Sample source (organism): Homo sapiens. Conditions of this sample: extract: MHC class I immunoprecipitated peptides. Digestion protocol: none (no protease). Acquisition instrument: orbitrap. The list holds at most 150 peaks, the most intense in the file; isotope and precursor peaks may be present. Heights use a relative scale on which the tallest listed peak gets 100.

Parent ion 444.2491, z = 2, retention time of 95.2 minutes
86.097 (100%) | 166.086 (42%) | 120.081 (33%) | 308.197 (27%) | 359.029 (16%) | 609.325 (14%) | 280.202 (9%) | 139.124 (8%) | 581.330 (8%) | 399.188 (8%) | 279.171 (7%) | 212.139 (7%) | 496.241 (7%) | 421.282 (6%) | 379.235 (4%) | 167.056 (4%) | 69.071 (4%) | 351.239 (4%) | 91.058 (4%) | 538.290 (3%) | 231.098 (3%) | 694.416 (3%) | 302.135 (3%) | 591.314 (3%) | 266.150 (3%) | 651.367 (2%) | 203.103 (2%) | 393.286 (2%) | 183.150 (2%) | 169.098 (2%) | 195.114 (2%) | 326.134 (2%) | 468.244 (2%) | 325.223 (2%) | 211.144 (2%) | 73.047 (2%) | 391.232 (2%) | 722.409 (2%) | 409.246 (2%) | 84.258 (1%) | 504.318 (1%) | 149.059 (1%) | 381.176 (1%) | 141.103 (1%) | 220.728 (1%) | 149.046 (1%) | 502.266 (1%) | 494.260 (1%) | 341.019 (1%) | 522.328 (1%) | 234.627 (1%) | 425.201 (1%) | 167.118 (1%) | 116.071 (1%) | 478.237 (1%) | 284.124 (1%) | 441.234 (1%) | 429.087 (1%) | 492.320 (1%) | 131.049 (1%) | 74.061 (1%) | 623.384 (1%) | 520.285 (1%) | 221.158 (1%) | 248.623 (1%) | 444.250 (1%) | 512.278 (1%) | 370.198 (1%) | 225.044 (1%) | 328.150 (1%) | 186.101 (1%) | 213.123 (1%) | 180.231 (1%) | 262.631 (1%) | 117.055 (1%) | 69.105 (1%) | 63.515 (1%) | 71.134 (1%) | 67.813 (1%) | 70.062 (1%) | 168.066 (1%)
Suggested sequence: TEAPPIIF, 99%
PTMs: none
Precursor mass error: +4.1 ppm
Intensity explained: 76%
Source protein: Cytochrome c oxidase subunit 7A2-like, mitochondrial (COX7A2L, O14548)
Protein positions: 32-39
Species: Homo sapiens
Measured neutral mass: 886.484 Da
Stretches of unproven order: T1-E2
Peak assignments:
86.097  Imm-L/I
166.086  y1
120.081  Imm-F
308.197  internal PPI
609.325  b6
581.330  a6
399.188  b4
279.171  y2
496.241  b5
421.282  internal PPII
379.235  internal APPI
231.098  b2
694.416  a7
302.135  b3
591.314  b6-H2O
266.150  internal APP
203.103  a2
183.150  internal PI-CO
169.098  internal AP
195.114  internal PP
468.244  a5
211.144  internal PI
722.409  b7
381.176  b4-H2O
141.103  internal AP-CO
167.118  internal PP-CO
284.124  b3-H2O
74.061  a1
444.250  parent 2+